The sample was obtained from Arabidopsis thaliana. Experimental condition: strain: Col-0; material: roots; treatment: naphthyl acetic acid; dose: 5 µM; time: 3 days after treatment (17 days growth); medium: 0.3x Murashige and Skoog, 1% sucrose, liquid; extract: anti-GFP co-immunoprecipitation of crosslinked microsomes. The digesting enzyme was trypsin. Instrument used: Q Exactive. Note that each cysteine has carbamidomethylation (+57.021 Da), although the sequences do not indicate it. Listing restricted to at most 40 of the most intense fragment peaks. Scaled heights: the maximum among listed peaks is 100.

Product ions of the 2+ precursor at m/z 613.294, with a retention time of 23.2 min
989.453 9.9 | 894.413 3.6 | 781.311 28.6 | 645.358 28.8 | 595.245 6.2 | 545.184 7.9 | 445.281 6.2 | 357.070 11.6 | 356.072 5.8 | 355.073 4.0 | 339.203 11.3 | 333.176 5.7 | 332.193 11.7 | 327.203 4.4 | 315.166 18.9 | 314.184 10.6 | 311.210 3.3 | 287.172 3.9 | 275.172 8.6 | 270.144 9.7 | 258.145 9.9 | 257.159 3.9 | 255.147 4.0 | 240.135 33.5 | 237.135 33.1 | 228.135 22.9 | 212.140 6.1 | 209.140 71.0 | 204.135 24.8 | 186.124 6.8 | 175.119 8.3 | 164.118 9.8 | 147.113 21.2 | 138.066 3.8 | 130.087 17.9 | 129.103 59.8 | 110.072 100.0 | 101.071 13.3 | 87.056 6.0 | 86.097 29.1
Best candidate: HVDENADIQGK
ID confidence: confident
Intensity explained: 69%; Bond coverage: 6 of 10; Measured neutral mass: 1224.573 Da
Annotation: 110.072: imm H; 209.140: a2+; 129.103: y1-H2O+; 237.135: b2+; 86.097: imm L/I; 781.311: b7+; 204.135: y2+; 147.113: y1+; 315.166: y3-NH3+; 130.087: y1-NH3+; 101.071: imm Q; 332.193: y3+; 314.184: y3-H2O+; 989.453: y9+; 186.124: y2-H2O+; 595.245: b5+; 445.281: y4+; 87.056: imm N